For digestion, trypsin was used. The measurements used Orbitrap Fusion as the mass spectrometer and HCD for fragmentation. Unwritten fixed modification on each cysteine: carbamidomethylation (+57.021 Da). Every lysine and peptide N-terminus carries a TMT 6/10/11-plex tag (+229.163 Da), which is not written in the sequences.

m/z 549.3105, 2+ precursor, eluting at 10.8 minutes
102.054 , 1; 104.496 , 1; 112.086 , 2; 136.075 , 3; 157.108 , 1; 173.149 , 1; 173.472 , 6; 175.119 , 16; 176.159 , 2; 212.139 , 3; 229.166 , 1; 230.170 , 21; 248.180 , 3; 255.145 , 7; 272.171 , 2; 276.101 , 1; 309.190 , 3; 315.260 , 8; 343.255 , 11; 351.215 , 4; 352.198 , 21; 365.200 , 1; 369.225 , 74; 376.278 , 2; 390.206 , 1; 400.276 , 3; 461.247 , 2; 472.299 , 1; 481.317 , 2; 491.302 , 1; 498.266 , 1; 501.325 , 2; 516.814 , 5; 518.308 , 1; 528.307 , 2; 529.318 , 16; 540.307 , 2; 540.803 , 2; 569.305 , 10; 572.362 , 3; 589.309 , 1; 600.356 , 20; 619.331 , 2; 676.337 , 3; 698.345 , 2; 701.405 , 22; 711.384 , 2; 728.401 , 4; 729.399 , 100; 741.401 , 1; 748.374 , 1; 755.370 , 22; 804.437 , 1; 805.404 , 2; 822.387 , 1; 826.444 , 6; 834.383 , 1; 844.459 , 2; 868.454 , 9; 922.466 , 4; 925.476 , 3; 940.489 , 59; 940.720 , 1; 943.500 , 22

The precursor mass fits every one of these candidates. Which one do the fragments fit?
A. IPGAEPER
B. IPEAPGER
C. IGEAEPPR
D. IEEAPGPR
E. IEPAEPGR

C
Matches (b and y ions) = 3 for A, 3 for B, 13 for C, 6 for D and 4 for E.

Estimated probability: 0.99
Annotation: 102.05: E immonium, 112.09: R-17 immonium, 157.11: y1-18, 175.12: y1, 230.17: cleaved tag, 255.15: y2-17, 272.17: y2, 315.26: a1, 343.26: b1, 351.22: y3-18, 352.20: y3-17, 369.23: y3, 400.28: b2, 498.27: y4, 501.33: a3, 529.32: b3, 540.31: prec-18^2, 540.80: prec-17^2, 569.31: y5, 572.36: a4, 600.36: b4, 698.35: y6, 701.41: a5, 711.38: b5-18, 729.40: b5, 755.37: y7, 826.44: b6